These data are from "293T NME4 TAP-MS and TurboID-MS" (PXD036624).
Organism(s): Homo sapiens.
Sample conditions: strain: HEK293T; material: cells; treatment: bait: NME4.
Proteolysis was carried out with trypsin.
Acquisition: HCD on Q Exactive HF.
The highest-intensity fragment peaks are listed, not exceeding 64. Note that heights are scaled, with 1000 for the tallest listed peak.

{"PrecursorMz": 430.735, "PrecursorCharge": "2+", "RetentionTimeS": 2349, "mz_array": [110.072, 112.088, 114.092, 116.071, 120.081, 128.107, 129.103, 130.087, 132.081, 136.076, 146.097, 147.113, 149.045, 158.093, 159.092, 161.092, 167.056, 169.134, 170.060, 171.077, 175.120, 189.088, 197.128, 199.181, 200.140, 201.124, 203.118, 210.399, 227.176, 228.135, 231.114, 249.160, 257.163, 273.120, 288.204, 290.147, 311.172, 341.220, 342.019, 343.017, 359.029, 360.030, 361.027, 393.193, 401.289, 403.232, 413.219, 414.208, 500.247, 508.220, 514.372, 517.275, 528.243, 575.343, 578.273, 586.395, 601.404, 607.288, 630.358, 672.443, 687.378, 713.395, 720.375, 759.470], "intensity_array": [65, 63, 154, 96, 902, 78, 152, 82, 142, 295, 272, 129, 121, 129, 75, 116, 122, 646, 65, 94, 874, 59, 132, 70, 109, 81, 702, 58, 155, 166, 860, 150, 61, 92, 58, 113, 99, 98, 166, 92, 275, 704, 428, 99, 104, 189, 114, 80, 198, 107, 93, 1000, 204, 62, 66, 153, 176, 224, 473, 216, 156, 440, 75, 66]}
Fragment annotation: 112.09 -> R-17 immonium, 120.08 -> F immonium, 146.10 -> a1, 158.09 -> y1-17, 175.12 -> y1, 200.14 -> LN-28 internal, 203.12 -> a2, 228.14 -> LN internal, 231.11 -> b2, 273.12 -> y2-17, 290.15 -> y2, 341.22 -> LNI internal, 403.23 -> y3, 500.25 -> y4-17, 517.28 -> y4, 630.36 -> y5, 687.38 -> y6
Putative IDs: {"(+26.02)-FGLNIDR": "80%", "something unlisted": "20%"}